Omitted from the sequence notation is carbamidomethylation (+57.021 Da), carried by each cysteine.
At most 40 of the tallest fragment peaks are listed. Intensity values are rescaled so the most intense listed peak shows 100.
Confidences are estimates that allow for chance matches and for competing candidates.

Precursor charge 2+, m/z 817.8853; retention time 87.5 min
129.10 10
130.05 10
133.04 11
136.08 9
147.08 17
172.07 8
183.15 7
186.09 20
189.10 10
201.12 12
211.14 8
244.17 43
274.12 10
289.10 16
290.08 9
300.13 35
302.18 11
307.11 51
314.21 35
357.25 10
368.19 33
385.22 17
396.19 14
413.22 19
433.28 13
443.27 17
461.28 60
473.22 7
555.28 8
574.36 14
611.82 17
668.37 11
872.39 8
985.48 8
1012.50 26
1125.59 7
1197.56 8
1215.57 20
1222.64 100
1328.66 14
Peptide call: VTHGFSGADLTEICQ
Probability correct: 90%
Elemental formula: C69H107N19O25S; Explained intensity: 24%; Backbone bonds with an ion: 6 of 14; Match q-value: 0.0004; Protein match: vesicle-fusing ATPase (NEMVEDRAFT_v1g190325, A7SJ61); Protein positions: 673-687; Taxon: Nematostella vectensis; Observed mass: 1633.756 Da; Peptide ends: one end was not made by the enzyme; Order not shown by the fragments: V1-T2, H3-D9, T11-E12
Assignments:
130.05 y1-NH3
133.04 immonium C(cam)
147.08 y1
201.12 b2
289.10 y2-H2O
290.08 y2-NH3
307.11 y2
872.39 b9
985.48 b10
1197.56 b12-H2O
1215.57 b12
1328.66 b13

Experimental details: Source species: Nematostella vectensis. Sample details: material: whole polyps (3 females pooled); strain: North Carolina population; treatment: control (20 °C, normal conditions). The digestion used trypsin. The spectra come from Q Exactive, and fragmentation was by HCD.